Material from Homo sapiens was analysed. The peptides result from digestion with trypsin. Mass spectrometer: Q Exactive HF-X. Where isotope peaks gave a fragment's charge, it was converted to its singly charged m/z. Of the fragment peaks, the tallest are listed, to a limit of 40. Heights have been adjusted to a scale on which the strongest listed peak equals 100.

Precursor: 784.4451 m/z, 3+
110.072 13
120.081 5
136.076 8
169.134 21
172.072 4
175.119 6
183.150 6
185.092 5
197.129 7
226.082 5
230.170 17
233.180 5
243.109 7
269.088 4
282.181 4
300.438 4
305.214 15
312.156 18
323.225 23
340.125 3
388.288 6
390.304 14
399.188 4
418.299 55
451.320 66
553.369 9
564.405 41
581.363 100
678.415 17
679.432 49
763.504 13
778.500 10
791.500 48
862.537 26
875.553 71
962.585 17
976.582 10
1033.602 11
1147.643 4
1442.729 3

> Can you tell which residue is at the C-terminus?
That is lysine (K).

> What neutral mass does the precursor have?
(m/z − 1.00728) × 3 = 2350.313 Da.

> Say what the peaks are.
451.320 -> y1 +K(tmtpro), 564.405 -> y2 +I, 679.432 -> y3 +D, 778.500 -> y4 +V, 875.553 -> y5 +P, 962.585 -> y6 +S, 418.299 -> b1 +(tmtpro)-L, 581.363 -> b2 +Y, 678.415 -> b3 +P, 791.500 -> b4 +I, 862.537 -> b5 +A, 976.582 -> b6 +N, 1033.602 -> b7 +G, 1147.643 -> b8 +N, 390.304 -> a1, 553.369 -> a2, 763.504 -> a4, 169.134 -> int(PV-CO), 172.072 -> int(NG), 185.092 -> int(SP), 197.129 -> int(PV), 243.109 -> int(NQ), 282.181 -> int(PIA), 312.156 -> int(PVD), 399.188 -> int(SPVD), 136.076 -> Imm-Y, 305.214 -> tag ion

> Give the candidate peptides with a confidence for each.
- (tmtpro)-LYPIANGNNQSPVDIK(tmtpro)	firm